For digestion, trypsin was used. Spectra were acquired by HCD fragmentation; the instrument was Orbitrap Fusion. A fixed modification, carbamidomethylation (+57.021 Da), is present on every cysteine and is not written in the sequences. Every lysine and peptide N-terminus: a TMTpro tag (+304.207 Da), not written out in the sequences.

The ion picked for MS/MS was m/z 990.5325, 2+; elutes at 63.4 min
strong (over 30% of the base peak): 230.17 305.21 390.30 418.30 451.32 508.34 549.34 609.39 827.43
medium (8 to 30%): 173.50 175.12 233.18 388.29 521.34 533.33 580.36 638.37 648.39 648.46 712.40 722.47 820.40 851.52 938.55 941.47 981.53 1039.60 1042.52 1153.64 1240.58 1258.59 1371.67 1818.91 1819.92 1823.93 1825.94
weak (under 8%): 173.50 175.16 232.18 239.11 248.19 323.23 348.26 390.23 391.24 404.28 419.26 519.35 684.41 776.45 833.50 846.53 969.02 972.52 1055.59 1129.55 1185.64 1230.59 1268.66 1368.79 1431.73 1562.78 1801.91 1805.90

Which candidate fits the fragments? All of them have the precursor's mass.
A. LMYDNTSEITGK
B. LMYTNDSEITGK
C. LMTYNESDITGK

A, namely LMYDNTSEITGK. b and y ions matched: 20 for A, 16 for B and 10 for C.

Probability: 99%
Ion assignments: 305.21 (tag ion), 390.30 (a1), 418.30 (b1), 451.32 (y1), 508.34 (y2), 521.34 (a2), 549.34 (b2), 609.39 (y3), 684.41 (a3), 712.40 (b3), 722.47 (y4), 827.43 (b4), 833.50 (y5-H2O), 851.52 (y5), 938.55 (y6), 941.47 (b5), 981.53 (precursor-H2O(2+)), 1039.60 (y7), 1042.52 (b6), 1129.55 (b7), 1153.64 (y8), 1230.59 (a8), 1240.58 (b8-H2O), 1258.59 (b8), 1268.66 (y9), 1371.67 (b9), 1431.73 (y10), 1562.78 (y11)